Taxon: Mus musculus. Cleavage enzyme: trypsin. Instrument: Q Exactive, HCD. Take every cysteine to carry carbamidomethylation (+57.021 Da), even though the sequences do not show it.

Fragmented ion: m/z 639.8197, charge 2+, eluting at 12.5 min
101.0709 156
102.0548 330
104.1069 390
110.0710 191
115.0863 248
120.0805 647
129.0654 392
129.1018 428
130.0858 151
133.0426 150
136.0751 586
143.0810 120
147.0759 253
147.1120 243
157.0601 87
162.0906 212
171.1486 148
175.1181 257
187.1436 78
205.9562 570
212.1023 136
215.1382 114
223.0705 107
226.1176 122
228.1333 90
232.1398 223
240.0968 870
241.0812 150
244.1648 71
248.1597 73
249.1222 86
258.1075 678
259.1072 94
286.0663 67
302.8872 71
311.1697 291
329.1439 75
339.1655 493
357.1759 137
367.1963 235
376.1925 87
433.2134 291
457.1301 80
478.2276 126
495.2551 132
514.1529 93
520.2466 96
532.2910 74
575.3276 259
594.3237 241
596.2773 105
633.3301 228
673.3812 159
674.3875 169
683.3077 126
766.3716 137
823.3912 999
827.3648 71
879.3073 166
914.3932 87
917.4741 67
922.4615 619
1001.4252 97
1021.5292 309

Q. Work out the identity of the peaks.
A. immonium Q 101.07 | a1 102.05 | y1-H2O 129.10 | y1-NH3 130.09 | immonium Y 136.08 | y1 147.11 | int(QV) 228.13 | b2-H2O 240.10 | b2-NH3 241.08 | b2 258.11 | int(VGGD) 329.14 | b3-H2O 339.17 | b3 357.18 | y3 367.20 | y4-NH3 478.23 | y4 495.26 | y5 594.32 | y7 766.37 | y8 823.39 | y9 922.46 | y10 1021.53

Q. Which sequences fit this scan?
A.
1) EQVVGGDVQGYK (firm, 99%)